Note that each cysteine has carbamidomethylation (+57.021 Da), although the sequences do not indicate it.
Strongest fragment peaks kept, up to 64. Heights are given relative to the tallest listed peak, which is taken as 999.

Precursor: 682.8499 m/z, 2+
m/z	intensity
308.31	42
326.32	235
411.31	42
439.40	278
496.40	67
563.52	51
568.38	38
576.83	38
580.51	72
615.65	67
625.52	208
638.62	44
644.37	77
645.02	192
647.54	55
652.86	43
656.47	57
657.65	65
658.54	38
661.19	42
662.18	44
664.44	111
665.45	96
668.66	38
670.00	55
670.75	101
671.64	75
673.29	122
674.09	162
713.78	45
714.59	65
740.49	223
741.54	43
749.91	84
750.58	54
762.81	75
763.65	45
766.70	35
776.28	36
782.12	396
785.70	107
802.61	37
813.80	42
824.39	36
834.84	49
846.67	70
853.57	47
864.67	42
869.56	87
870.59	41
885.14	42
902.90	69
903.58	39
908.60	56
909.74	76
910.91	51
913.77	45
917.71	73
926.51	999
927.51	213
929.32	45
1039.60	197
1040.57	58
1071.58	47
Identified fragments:
308.31 → b3-H2O
326.32 → b3
411.31 → a4
439.40 → b4
496.40 → b5
674.09 → precursor-H2O^2
740.49 → y5
741.54 → y5 isotope
869.56 → y6
870.59 → y6 isotope
926.51 → y7
927.51 → y7 isotope
1039.60 → y8
1040.57 → y8 isotope
1071.58 → b9
Peptide call: DPLLGEPWYFK (0.99)
Modifications: none; Mass error: +2.9 ppm; Backbone bonds with an ion: 5 of 10

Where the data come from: Material from Magallana gigas was analysed. The study asks how hypoxia-reoxygenation stress changes mitochondrial function and the mitochondrial proteome and phosphoproteome of the hypoxia-tolerant Pacific oyster. Gill mitochondria from oysters exposed to normoxia (control), 24 h hypoxia, or hypoxia followed by 1 h reoxygenation were analysed. Total mitochondrial proteome (n=3 per condition) and phosphoprotein-enriched fractions (n=5 per condition) were measured. Conditions of this sample: material: gill mitochondria; extract: phosphoprotein-enriched mitochondrial proteins. The digest was prepared with trypsin. Fragment tolerance: 0.5 m/z.